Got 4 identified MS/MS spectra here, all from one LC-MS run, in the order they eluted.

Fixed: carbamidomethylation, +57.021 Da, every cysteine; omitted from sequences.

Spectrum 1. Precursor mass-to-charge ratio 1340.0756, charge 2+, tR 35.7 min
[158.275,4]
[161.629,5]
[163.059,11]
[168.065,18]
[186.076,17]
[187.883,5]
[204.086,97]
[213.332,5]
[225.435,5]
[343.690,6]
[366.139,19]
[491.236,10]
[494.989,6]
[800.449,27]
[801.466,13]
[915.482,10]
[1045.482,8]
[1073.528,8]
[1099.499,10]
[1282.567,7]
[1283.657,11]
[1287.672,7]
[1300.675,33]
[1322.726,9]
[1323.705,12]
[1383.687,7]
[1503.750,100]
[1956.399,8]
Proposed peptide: LN(HexNAc2Hex6)GTDPIVAADSK
Confidence in the match: 0.90
Matched peaks: ox HexNAc-2H2O (168.065), ox HexNAc-H2O (186.076), ox HexNAc (204.086), y7-NH3 2+ (343.690), ox HexHexNAc (366.139), y5 (491.236), y8 (800.449), y9 (915.482), y11 (1073.528), Y0 (1300.675), Y1 (1503.750)

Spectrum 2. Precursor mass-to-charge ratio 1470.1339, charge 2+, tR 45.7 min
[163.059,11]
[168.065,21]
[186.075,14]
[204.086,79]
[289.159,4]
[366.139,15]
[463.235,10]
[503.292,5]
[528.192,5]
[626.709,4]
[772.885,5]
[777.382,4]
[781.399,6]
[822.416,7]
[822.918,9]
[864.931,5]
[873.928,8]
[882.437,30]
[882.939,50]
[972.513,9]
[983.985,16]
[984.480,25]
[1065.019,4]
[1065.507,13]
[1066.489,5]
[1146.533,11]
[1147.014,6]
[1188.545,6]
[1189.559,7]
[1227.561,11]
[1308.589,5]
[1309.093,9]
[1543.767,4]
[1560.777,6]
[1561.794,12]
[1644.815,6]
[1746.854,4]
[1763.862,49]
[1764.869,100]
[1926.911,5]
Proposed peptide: LYWISSGN(HexNAc2Hex6)HTINR
Confidence in the match: 0.90
Matched peaks: ox HexNAc-2H2O (168.065), ox HexNAc-H2O (186.075), ox HexNAc (204.086), y2 (289.159), ox HexHexNAc (366.139), b3 (463.235), y4 (503.292), ox Hex2HexNAc (528.192), Y1 2+ (882.437), Y1 2+ iso1 (882.939), Y2 2+ (983.985), Y2 2+ iso1 (984.480), Y3 2+ (1065.019), Y0 (1560.777), Y1 (1763.862), Y1 iso1 (1764.869)

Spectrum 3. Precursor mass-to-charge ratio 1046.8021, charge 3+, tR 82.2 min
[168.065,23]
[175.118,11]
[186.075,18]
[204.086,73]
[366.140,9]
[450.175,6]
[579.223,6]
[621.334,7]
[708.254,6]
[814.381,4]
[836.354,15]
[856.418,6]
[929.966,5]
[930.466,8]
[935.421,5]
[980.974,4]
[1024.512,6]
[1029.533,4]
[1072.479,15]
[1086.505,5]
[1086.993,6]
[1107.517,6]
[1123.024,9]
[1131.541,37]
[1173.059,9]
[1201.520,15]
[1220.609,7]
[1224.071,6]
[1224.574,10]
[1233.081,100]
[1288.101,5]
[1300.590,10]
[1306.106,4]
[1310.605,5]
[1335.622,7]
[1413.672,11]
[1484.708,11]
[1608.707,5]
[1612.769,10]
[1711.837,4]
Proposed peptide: TN(HexNAc2Hex2Fuc1)STFVQALVEHVKEECDR
Confidence in the match: 0.90
Matched peaks: ox HexNAc-2H2O (168.065), y1 (175.118), ox HexNAc-H2O (186.075), ox HexNAc (204.086), ox HexHexNAc (366.140), y3 (450.175), y5 (708.254), y6 (836.354), y14 2+ (856.418), y7 (935.421), y8 (1072.479), Y0 2+ (1131.541), y9 (1201.520), Y1 2+ (1233.081), y10 (1300.590), Y1+Fuc 2+ (1306.106), y11 (1413.672), y12 (1484.708), y13 (1612.769), y14 (1711.837)

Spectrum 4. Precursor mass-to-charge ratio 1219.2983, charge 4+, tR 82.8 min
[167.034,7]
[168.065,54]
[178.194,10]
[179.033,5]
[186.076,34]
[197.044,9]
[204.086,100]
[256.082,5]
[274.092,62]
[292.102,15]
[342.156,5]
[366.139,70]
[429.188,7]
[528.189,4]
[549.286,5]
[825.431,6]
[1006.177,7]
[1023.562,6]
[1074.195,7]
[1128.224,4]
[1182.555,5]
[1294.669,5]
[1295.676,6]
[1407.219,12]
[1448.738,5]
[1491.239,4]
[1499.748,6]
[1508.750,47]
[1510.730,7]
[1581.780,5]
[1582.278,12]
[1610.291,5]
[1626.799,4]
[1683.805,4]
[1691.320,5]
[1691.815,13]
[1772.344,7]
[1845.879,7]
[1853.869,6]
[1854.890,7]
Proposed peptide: FGHSPLVN(HexNAc4Hex5Fuc1NeuAc1)LTGGLSHASDVVLYHQHK via the M+1 peak
Confidence in the match: 0.90
Matched peaks: ox HexNAc-2H2O (168.065), ox HexNAc-H2O (186.076), ox HexNAc (204.086), ox NeuAc-H2O (274.092), ox NeuAc (292.102), b3 (342.156), ox HexHexNAc (366.139), b4 (429.188), ox Hex2HexNAc (528.189), y4 (549.286), y6 (825.431), Y1 3+ (1006.177), y8 (1023.562), Y0 2+ (1407.219), b15-H2O (1499.748), Y1 2+ (1508.750), Y1+Fuc 2+ (1581.780), Y1+Fuc 2+ iso1 (1582.278), Y2 2+ (1610.291), Y3 2+ (1691.320), Y3 2+ iso1 (1691.815), Y4 2+ (1772.344)

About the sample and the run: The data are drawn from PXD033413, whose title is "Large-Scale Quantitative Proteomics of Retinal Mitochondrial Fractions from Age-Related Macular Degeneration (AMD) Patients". This one is from Homo sapiens. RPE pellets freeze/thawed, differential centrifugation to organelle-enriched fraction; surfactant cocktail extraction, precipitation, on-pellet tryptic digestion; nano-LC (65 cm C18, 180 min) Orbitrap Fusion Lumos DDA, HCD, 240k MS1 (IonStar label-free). Experimental condition: material: retinal pigment epithelium, organelle-enriched fraction; clinical group: no AMD (Minnesota Grading System stage 1). The proteins were cleaved with trypsin. Analysis was carried out on Orbitrap Fusion Lumos.